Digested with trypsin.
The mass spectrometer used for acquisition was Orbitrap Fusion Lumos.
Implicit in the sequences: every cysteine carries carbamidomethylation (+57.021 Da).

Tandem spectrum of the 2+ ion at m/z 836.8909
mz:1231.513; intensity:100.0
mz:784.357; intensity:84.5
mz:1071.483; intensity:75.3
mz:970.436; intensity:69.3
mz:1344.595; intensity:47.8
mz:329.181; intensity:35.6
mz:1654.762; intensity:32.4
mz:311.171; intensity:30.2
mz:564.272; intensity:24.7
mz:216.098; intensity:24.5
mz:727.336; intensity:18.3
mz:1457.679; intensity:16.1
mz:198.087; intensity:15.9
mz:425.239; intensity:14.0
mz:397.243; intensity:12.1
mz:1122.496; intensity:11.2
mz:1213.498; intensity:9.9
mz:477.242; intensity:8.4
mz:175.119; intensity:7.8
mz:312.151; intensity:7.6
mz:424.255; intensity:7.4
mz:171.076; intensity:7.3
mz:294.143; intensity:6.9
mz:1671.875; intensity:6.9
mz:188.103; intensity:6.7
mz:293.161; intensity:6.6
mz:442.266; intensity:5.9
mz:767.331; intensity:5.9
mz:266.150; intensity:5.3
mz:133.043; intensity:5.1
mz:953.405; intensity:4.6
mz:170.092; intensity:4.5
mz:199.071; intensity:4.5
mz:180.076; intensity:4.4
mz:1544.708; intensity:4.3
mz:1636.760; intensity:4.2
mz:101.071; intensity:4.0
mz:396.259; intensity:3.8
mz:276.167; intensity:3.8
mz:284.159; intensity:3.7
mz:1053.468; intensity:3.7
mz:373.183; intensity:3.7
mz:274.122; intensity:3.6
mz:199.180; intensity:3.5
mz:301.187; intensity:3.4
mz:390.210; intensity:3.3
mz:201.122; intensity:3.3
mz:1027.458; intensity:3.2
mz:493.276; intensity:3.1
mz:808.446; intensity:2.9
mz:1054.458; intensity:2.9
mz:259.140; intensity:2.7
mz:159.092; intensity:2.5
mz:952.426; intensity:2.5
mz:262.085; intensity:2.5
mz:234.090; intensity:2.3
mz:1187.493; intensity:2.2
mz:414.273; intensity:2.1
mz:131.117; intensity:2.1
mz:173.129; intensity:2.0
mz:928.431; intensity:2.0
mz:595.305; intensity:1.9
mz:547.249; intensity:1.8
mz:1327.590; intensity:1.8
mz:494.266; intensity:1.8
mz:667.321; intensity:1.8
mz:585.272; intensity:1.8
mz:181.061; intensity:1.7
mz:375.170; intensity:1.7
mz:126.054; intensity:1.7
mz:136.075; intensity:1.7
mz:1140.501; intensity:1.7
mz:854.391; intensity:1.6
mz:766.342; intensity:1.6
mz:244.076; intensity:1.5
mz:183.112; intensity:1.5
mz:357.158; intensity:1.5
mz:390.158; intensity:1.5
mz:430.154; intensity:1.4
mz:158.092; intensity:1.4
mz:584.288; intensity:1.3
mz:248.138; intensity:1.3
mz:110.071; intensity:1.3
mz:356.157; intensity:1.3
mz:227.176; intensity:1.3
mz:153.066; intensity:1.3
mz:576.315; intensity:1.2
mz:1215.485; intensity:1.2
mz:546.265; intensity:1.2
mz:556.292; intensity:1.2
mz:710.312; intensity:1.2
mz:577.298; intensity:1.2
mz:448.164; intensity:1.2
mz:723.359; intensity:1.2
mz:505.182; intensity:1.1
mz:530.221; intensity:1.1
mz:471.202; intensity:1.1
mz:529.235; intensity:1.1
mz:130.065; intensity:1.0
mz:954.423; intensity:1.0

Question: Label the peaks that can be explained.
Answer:
1231.51 y(10)
784.36 y(7)
1071.48 y(9)
970.44 y(8)
1344.60 y(11)
329.18 b(3)
311.17 b(3)-H2O
564.27 y(5)
216.10 b(2)
727.34 y(6)
1457.68 y(12)
198.09 b(2)-H2O
425.24 b(4)-NH3
1213.50 y(10)-H2O
477.24 y(4)
175.12 y(1)
312.15 b(3)-NH3
424.26 b(4)-H2O
188.10 a(2)
442.27 b(4)
767.33 y(7)-NH3
133.04 imm(C(cam))
953.41 y(8)-NH3
199.07 b(2)-NH3
1544.71 y(13)
101.07 a(1)
276.17 y(2)
1053.47 y(9)-H2O
373.18 y(3)-NH3
274.12 internal LC
199.18 internal LL-CO
301.19 a(3)
390.21 y(3)
201.12 internal SL
1054.46 y(9)-NH3
259.14 y(2)-NH3
159.09 imm(W)
952.43 y(8)-H2O
262.09 internal CT
234.09 internal CT-CO
414.27 a(4)
173.13 internal SL-CO
928.43 b(8)-H2O
547.25 y(5)-NH3
585.27 b(5)-NH3
375.17 internal LCT
136.08 imm(Y)
766.34 y(7)-H2O
244.08 internal CT-H2O
183.11 internal SL-H2O
357.16 internal LCT-H2O
390.16 internal SSNT
430.15 internal CTW-H2O
158.09 y(1)-NH3
584.29 b(5)-H2O
227.18 internal LL
546.27 y(5)-H2O
710.31 y(6)-NH3
448.16 internal CTW
505.18 internal CTWG

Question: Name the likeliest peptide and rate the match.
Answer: QSLLCTWGYSSNTR 99%